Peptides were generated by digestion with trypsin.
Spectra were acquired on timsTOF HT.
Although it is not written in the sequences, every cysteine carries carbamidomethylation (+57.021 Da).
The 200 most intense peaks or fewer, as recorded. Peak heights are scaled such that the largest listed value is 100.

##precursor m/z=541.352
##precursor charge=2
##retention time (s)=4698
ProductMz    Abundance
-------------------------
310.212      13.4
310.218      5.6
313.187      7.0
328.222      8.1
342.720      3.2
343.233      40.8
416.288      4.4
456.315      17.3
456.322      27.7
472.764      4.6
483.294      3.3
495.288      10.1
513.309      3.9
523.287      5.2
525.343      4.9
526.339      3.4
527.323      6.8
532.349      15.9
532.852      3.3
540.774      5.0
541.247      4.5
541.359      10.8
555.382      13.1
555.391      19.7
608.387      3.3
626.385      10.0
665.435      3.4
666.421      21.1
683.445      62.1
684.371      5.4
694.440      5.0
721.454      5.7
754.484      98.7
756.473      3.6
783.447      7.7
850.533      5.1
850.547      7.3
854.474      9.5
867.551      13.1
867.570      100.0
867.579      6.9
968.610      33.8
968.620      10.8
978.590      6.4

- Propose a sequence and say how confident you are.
  LTLAQVLPVK [99%]

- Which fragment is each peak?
  867.57 = y8, 754.48 = y7, 683.45 = y6, 343.23 = y3, 968.61 = y9, 666.42 = y6-NH3, 555.39 = y5, 456.32 = y4, 532.35 = precursor-H2O 2+, 310.21 = b3-H2O, 626.39 = b6, 328.22 = b3, 313.19 = LAQ internal, 527.32 = b5, 721.45 = b7-H2O, 850.53 = y8-NH3, 532.85 = precursor-H2O 2+ isotope, 608.39 = b6-H2O

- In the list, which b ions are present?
  b3, b5 and b6.

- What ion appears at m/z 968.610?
  Ion y9 is the peak at m/z 968.610: the last 9 residues (TLAQVLPVK), charge 1+.

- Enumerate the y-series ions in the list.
  y3, y4, y5, y6, y7, y8 and y9.